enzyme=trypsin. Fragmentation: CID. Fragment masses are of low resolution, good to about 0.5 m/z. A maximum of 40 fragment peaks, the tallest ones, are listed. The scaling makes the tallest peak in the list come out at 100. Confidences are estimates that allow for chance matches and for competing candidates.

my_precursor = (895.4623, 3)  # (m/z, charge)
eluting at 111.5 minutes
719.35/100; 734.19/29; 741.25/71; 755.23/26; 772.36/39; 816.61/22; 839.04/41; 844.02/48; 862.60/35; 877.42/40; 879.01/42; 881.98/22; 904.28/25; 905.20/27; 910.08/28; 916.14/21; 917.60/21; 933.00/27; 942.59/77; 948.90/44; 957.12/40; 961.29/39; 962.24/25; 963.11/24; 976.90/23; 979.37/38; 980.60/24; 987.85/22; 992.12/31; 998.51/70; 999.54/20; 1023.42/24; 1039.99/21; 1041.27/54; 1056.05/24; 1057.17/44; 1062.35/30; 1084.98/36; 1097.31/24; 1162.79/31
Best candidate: FNIQGLVIIGGFEAYTGGLELMEGR
Match confidence: 0.90
Next best: none in contention
Modified residues: none
Molecular formula: C122H190N30O36S
Calculated mass: 2683.3680 Da
Intensity explained: 33%
Cleavages seen: 7 of 24
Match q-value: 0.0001
Order not fixed by the main ion series: F1-V7, G10-Y15, G18-L19, E20-M22, E23-R25
Ion assignments:
  734.19 y6
  755.23 b7-NH3
  772.36 b7
  844.02 y16++
  862.60 b16++
  881.98 b17-H2O++
  904.28 y8
  957.12 y18++
  961.29 y9
  962.24 y9 isotope
  998.51 b9
  999.54 b9 isotope
  1062.35 y10
  1162.79 b22++